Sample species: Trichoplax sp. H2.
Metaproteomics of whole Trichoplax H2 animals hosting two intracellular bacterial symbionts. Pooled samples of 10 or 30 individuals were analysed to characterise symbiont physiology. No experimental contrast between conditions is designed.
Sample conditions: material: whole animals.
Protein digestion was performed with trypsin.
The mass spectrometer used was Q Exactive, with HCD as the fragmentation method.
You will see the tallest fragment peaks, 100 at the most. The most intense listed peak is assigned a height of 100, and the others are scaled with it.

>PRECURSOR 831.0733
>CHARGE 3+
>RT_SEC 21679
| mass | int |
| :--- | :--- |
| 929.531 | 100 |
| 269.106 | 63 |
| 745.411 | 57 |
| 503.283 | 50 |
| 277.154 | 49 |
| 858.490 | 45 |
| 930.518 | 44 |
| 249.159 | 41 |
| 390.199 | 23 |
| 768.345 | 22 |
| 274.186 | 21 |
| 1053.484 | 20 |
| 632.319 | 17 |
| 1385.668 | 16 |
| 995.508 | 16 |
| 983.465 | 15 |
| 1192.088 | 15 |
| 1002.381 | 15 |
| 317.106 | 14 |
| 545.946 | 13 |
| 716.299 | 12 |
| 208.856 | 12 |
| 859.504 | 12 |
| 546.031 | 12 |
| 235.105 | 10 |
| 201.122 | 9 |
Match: MHPSYDTSTLSNDIAIIELNEK
Est. probability: 90%
Modifications: none; Elemental formula: C107H171N27O39S; Matched intensity: 52%; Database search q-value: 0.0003; Protein match: CUB domain-containing protein (TRIADDRAFT_55983, B3RTN0); Residues: 251-272; Precursor neutral mass: 2490.198 Da; Residues the ladder does not order: M1-H2, P3-I14, N20-K22
Annotated peaks: internal LS 201.122, b2 269.106, y3 390.199, y4 503.283, y5 632.319, b13-H2O(2+) 716.299, y6 745.411, y7 858.490, y8 929.531